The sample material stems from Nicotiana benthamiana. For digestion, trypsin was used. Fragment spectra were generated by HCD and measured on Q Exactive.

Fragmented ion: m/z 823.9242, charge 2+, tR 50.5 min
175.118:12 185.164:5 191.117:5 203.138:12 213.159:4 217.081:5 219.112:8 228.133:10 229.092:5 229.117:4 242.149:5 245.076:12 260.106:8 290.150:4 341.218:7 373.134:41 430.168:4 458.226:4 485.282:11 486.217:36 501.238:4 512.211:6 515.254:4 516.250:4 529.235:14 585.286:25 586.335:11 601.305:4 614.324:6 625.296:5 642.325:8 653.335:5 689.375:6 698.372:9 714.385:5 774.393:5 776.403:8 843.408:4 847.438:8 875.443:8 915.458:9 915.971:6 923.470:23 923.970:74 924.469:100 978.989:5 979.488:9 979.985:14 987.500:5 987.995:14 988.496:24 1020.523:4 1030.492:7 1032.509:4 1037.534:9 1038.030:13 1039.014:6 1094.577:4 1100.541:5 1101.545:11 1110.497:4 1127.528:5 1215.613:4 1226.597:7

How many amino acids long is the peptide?
15 amino acid residues.

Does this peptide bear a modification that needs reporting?
No.

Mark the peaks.
y2 = 203.138, a2 = 217.081, b2 = 245.076, FAA internal = 290.150, QLV internal = 341.218, b3 = 373.134, SNNN internal = 430.168, a4 = 458.226, b4 = 486.217, b5 = 585.286, b6 = 698.372, b10-NH3 = 1110.497, b10 = 1127.528, b11 = 1226.597

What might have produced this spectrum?
DEQLVISNNNVFAAL (confidence 0.99)

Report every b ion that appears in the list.
b2, b3, b4, b5, b6, b10 and b11.